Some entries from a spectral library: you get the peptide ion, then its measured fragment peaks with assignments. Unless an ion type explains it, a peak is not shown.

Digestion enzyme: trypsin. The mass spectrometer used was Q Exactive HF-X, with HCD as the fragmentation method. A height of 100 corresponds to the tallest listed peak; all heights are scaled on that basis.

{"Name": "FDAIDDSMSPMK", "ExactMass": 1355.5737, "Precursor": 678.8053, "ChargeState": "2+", "MZ": [263.106,120.083,334.144,910.373,375.210,235.110,1094.497,1023.461,129.104,157.136,147.115,795.345,1209.526,130.088,185.131], "ab": [100,78,76,76,52,36,31,25,24,20,19,18,14,8,7], "assignment": ["b2","immonium F","b3","y8","y3","a2","y10","y9","y1-18","int. AI-28","y1","y7","y11","y1-17","int. AI"]}
Probability: 0.99

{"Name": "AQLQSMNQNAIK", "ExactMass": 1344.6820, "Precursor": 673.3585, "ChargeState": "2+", "MZ": [200.106,905.462,1146.606,183.079,1033.524,313.191,147.115,242.153,687.387,1016.497,818.428,129.104,445.281,130.088,508.259,260.200,101.073,172.110,1015.507,888.434,331.238,1129.589], "ab": [100,54,31,26,25,20,16,16,15,14,12,9,7,7,6,5,4,4,4,4,4,3], "assignment": ["b2","y8","y10","b2-17","y9","b3","y1","int. QL","y6","y9-17","y7","y1-18","y4","y1-17","y9-18^2+","y2","immonium Q","a2","y9-18","y8-17","y3","y10-17"]}
Probability: 0.99